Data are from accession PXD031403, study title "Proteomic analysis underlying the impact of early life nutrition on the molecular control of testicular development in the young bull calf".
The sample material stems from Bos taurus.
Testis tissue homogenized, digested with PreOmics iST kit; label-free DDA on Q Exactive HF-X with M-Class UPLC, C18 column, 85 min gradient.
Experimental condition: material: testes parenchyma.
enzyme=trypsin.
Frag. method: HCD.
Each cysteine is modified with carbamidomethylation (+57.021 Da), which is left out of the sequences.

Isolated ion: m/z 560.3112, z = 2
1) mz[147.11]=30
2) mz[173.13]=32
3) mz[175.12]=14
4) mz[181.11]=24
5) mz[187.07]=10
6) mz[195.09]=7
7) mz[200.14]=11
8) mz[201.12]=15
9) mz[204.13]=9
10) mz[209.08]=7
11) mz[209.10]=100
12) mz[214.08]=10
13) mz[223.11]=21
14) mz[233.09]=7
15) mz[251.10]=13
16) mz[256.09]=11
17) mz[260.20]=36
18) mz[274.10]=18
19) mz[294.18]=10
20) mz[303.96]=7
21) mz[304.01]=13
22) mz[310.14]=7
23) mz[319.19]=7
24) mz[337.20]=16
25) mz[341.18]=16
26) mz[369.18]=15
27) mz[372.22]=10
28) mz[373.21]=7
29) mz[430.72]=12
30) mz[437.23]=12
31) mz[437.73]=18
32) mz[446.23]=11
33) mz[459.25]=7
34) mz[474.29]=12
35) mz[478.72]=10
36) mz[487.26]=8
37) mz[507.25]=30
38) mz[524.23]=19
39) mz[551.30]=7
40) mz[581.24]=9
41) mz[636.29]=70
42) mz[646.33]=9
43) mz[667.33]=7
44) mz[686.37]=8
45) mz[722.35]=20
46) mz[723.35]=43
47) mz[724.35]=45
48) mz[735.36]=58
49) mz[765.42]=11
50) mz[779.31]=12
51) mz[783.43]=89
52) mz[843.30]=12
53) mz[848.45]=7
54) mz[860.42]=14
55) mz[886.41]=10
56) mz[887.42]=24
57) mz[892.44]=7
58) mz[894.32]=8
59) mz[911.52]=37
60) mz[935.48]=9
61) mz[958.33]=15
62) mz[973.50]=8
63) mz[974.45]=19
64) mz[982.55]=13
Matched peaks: y(1) at 147.11, a(2) at 181.11, b(2) at 209.10, y(2) at 260.20, PPD internal at 310.14, b(3)-H2O at 319.19, b(3) at 337.20, b(7)++ at 373.21, b(8)++ at 430.72, y(4) at 474.29, b(9)++ at 487.26, PPDVD internal at 524.23, b(6) at 646.33, y(6) at 686.37, y(7)-H2O at 765.42, y(7) at 783.43, b(8) at 860.42, y(8) at 911.52, y(9) at 982.55
Possible sequences:
1. HAKPPDVDLK (prob. 0.99)
Calculated monoisotopic mass: 1118.6084 Da; Mass error: -0.5 ppm; Share of listed intensity explained: 38%; Precursor neutral mass: 1118.608 Da
Apparently also in the isolation window: ADSLVEGTSSR, charge 2, m/z 561.28; its peaks: y(1) at 175.12, b(2) at 187.07, b(3) at 274.10, y(5) at 507.25, y(6) at 636.29, y(7) at 735.36, y(8) at 848.45, y(9) at 935.48